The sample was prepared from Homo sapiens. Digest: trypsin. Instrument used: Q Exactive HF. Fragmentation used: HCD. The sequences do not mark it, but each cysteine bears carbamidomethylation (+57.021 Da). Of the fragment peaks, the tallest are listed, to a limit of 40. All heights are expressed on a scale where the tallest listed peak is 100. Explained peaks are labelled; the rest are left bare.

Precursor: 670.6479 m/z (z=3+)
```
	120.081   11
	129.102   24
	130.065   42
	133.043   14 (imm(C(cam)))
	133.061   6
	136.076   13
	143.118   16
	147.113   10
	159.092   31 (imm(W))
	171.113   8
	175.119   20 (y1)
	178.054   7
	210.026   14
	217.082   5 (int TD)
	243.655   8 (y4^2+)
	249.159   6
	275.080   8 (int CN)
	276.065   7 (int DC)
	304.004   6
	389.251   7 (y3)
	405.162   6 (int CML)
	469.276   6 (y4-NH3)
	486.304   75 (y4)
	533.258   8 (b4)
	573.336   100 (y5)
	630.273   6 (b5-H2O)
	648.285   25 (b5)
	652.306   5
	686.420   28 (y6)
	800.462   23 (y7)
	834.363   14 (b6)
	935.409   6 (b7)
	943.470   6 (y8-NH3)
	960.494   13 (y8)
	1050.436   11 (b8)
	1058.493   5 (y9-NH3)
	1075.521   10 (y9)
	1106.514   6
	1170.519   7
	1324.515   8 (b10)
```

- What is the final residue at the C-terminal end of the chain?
  Arginine, symbol R.

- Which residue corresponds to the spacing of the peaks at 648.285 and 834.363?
  The observed gap, 186.078, agrees with the residue mass of tryptophan (W), 186.079.

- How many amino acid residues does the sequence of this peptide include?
  A total of 16 residues.

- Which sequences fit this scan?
  KCMLDWTDCNLSPTLR
Estimated confidence: 99%

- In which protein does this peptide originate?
  NACHT, LRR and PYD domains-containing protein 7 (NLRP7, Q8WX94), residues 190 to 205.

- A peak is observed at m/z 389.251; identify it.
  The peak at m/z 389.251 comes from y3, that is, the last 3 residues (TLR), charge 1+.